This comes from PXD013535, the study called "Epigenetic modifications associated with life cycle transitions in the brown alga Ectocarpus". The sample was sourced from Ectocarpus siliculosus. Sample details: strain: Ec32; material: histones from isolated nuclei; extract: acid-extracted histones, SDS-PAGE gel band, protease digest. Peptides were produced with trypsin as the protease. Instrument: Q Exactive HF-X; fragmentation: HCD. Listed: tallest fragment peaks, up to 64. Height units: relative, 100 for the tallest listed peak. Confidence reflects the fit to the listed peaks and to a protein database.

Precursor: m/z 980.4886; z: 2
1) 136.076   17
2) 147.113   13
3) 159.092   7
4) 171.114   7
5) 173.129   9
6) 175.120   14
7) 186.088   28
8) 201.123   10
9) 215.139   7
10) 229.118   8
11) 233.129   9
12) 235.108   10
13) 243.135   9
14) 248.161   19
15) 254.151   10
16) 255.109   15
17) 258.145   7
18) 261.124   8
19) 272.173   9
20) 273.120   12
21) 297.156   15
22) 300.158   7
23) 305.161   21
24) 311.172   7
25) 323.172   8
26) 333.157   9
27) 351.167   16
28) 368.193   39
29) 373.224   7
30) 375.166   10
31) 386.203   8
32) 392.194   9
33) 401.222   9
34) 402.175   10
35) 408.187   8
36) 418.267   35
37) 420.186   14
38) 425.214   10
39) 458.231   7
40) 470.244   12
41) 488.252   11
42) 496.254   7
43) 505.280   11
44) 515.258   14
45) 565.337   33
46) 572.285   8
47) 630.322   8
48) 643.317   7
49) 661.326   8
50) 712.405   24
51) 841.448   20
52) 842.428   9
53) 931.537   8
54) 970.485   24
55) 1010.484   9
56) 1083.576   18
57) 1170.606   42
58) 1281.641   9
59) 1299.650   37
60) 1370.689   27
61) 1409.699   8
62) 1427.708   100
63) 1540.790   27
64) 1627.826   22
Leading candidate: GGAFSLGAESLEEFFGLTK
Reliability: 0.99
Lower-ranked matches: none found
Monoisotopic mass: 1958.9626 Da; From protein: ZNF598/HEL2 PAH domain-containing protein (Esi_0638_0005, D7G5E7); Precursor neutral mass: 1958.963 Da
Ion assignments: 147.113 y1, 171.114 int(LG), 173.129 int(SL-CO), 186.088 b3, 201.123 int(SL), 215.139 int(LT), 235.108 int(FS), 243.135 int(LE), 248.161 y2, 258.145 int(SLG), 305.161 a4, 333.157 b4, 392.194 a5, 402.175 b5-H2O, 418.267 y4, 420.186 b5, 515.258 b6-H2O, 565.337 y5, 572.285 b7-H2O, 643.317 b8-H2O, 661.326 b8, 712.405 y6, 841.448 y7, 970.485 y8, 1083.576 y9, 1170.606 y10, 1281.641 y11-H2O, 1299.650 y11, 1370.689 y12, 1409.699 y13-H2O, 1427.708 y13, 1540.790 y14, 1627.826 y15